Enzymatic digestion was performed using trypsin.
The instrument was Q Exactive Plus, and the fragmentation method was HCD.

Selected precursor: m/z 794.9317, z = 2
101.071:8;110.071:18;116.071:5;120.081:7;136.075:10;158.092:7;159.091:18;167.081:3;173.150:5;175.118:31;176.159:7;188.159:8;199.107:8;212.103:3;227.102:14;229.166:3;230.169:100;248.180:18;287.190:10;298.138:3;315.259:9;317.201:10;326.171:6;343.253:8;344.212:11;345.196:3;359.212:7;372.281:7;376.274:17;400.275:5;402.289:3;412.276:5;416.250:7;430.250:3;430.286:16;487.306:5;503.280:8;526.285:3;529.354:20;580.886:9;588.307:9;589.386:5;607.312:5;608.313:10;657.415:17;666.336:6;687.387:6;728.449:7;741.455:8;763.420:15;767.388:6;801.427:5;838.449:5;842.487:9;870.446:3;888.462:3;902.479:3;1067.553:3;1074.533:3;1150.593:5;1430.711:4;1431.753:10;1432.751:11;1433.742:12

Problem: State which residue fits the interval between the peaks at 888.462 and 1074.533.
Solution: A gap of 186.071 fits tryptophan (W), residue mass 186.079.

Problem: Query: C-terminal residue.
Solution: R, arginine.

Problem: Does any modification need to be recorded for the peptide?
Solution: Yes. What should be reported: a TMT 6/10/11-plex tag on the N-terminus.

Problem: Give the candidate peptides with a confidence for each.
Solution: [TMT6plex]-GISAENSWQIVR [near certain]

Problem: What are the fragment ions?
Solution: 101.071 is Imm-Q, 158.092 is y1-NH3, 159.091 is Imm-W, 175.118 is y1, 230.169 is tag ion, 287.190 is b1, 372.281 is a2, 400.275 is b2, 487.306 is b3, 687.387 is b5, 801.427 is b6, 870.446 is b7-H2O, 888.462 is b7, 902.479 is y7, 1074.533 is b8